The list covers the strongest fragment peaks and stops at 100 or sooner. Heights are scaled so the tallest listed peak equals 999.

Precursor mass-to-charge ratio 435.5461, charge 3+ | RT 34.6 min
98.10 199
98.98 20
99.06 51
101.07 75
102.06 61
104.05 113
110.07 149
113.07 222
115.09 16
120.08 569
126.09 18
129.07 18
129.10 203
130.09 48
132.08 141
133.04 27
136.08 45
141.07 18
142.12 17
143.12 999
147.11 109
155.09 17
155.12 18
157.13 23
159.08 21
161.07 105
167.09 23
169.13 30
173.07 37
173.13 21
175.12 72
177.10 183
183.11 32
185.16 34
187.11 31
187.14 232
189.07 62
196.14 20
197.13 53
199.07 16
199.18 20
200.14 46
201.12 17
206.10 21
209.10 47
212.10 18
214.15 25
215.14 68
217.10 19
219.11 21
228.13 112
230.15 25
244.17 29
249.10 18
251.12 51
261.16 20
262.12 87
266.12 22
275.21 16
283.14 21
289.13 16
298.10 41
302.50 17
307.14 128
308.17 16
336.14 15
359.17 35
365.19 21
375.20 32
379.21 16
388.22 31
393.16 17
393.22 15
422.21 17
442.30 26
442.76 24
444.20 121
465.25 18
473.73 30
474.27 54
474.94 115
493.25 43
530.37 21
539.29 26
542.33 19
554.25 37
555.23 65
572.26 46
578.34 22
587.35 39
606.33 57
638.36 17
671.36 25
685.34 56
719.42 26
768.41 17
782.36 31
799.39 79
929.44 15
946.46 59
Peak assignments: immonium Q at 101.07 | immonium M at 104.05 | immonium H at 110.07 | immonium F at 120.08 | y1-H2O+ at 129.10 | y1-NH3+ at 130.09 | immonium C(cam) at 133.04 | a1+ at 143.12 | y1+ at 147.11 | internal GM-CO at 161.07 | internal GM at 189.07 | a2+ at 200.14 | b2+ at 228.13 | internal FN at 262.12 | internal QH at 266.12 | y2-H2O+ at 289.13 | internal HC[Carbamidomethyl] at 298.10 | y2+ at 307.14 | internal GMF at 336.14 | b3+ at 359.17 | internal FNI at 375.20 | internal IQH at 379.21 | internal MFN at 393.16 | y3+ at 444.20 | y7++ at 473.73 | internal NIQH at 493.25 | y4-H2O+ at 554.25 | y4-NH3+ at 555.23 | y4+ at 572.26 | y5+ at 685.34 | y6-NH3+ at 782.36 | y6+ at 799.39 | y7-NH3+ at 929.44 | y7+ at 946.46
Rank 1: [Carbamidomethyl]-LGMFNIQHC[Carbamidomethyl]K
Confidence: 70%

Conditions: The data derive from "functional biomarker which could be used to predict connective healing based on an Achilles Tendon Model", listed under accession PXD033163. Taxonomy: Homo sapiens. Experimental condition: material: Achilles tendon biopsy; clinical group: acute Achilles tendon rupture; method: C18 nanoLC, Q Exactive HF, data-dependent HCD. Proteolytic enzyme: trypsin. Spectra were acquired by HCD fragmentation.